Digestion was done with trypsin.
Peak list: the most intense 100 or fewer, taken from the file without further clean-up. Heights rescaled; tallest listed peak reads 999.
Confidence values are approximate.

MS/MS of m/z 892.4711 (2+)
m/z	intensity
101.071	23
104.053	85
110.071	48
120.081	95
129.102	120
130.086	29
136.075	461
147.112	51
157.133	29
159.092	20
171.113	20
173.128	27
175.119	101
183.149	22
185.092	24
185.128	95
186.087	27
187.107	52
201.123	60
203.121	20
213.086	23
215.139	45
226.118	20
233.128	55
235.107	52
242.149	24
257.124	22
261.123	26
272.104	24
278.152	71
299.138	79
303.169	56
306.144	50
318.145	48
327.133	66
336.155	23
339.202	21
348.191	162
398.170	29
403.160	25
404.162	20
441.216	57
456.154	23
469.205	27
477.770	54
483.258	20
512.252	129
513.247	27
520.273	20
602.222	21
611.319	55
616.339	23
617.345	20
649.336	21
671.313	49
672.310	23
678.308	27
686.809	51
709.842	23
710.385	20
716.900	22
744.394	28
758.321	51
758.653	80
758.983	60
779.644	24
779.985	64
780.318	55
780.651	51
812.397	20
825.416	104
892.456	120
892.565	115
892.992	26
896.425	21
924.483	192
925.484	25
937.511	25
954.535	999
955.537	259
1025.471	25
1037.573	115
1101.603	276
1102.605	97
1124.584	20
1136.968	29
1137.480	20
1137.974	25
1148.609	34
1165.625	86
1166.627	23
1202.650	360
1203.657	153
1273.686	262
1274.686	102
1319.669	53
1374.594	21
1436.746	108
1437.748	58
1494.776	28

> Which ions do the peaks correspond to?
- 954.535: y8
- 136.075: immonium Y
- 1202.650: y10
- 1101.603: y9
- 1273.686: y11
- 955.537: y8 isotope
- 348.191: b3
- 1203.657: y10 isotope
- 1436.746: y12
- 1274.686: y11 isotope
- 175.119: y1
- 1102.605: y9 isotope
- 120.081: immonium F
- 185.128: b2
- 299.138: internal YY-CO
- 327.133: internal YY
- 1437.748: y12 isotope
- 477.770: y8++
- 235.107: internal YA
- 318.145: internal YAT-H2O
- 398.170: internal YYA
- 157.133: a2
- 744.394: y6
- 937.511: y8-NH3
- 242.149: internal IQ
- 101.071: immonium Q
- 336.155: internal YAT
- 616.339: y5
- 339.202: internal PIQ
- 812.397: b7-H2O

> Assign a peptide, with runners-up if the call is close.
ALYYATFPIQEQALR (99%)

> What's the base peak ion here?
m/z 954.535 is labelled y8, which refers to the last 8 residues (PIQEQALR), charge 1+.

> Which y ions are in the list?
y1, y5, y6, y8, y9, y10, y11 and y12.

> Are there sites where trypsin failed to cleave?
None present.

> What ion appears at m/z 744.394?
The peak at m/z 744.394 is y6: the last 6 residues (QEQALR), charge 1+.